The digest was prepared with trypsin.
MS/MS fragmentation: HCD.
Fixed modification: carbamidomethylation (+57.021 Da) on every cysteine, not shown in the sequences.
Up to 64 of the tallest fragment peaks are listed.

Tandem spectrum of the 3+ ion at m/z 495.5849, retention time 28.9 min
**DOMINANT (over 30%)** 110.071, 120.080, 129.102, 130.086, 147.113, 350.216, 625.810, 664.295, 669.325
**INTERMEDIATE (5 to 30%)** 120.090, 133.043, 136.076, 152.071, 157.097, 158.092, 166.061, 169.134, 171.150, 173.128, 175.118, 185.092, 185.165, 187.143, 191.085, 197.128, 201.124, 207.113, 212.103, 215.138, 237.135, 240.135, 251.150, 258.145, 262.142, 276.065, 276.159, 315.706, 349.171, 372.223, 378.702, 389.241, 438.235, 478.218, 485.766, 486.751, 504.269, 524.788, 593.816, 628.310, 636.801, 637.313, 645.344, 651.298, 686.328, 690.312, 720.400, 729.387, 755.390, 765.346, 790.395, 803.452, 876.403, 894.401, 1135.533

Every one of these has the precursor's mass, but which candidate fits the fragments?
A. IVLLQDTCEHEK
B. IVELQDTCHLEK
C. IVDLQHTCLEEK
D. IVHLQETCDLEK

D: IVHLQETCDLEK.

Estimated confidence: very strong, 99%
Matched peaks: 110.071 [imm(H)] | 129.102 [y1-H2O] | 130.086 [y1-NH3] | 133.043 [imm(C(cam))] | 147.113 [y1] | 185.165 [a2] | 258.145 [y2-H2O] | 276.159 [y2] | 350.216 [b3] | 389.241 [y3] | 504.269 [y4] | 636.801 [y10^2] | 664.295 [y5] | 686.328 [y11^2] | 720.400 [b6] | 765.346 [y6] | 803.452 [b7-H2O] | 894.401 [y7] | 1135.533 [y9]